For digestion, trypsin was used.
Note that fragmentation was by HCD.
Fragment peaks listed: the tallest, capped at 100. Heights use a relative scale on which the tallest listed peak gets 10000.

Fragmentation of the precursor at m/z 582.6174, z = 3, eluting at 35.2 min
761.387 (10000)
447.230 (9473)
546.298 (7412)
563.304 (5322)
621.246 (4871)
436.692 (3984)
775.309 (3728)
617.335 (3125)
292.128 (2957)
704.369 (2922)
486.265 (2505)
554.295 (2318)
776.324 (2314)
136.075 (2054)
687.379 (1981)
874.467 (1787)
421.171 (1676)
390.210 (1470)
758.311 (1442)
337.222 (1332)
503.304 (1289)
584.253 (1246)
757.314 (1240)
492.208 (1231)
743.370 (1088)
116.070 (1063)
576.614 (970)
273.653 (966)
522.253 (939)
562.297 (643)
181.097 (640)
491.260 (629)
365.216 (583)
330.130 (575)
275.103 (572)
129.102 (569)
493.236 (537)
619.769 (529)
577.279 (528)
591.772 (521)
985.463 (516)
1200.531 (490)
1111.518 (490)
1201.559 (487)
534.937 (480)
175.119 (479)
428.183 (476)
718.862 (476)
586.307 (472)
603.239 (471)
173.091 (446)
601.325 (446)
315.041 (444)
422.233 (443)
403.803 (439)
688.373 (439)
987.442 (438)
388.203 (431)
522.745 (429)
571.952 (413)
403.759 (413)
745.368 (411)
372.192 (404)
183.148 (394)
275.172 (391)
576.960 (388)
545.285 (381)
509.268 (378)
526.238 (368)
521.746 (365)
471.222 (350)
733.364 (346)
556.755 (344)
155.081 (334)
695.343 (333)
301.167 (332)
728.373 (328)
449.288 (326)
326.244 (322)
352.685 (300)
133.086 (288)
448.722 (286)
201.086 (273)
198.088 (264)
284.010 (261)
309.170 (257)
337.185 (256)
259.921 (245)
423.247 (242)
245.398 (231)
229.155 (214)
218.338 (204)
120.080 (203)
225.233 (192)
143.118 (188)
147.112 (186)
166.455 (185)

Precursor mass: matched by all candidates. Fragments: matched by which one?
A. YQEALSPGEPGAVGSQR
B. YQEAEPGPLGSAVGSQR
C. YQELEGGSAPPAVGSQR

B

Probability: 99%
Fragment matches: 175.119 is y1, 390.210 is y3, 447.230 is y4, 546.298 is y5, 273.653 is y5++, 617.335 is y6, 309.170 is y6++, 704.369 is y7, 352.685 is y7++, 761.387 is y8, 874.467 is y9, 486.265 is y10++, 563.304 is y12++, 292.128 is b2, 421.171 is b3, 492.208 is b4, 621.246 is b5, 985.463 is b9, 743.370 is y8-H2O, 554.295 is y12-H2O++, 718.862 is y15-H2O++, 275.103 is b2-NH3, 603.239 is b5-H2O, 757.314 is b7-H2O, 576.614 is precursor-H2O+++, 155.081 is internal PG, 173.091 is internal EA-CO, 201.086 is internal EA, 330.130 is internal EAE, 365.216 is internal PGPL, 509.268 is internal PGPLGS, 136.075 is Y immonium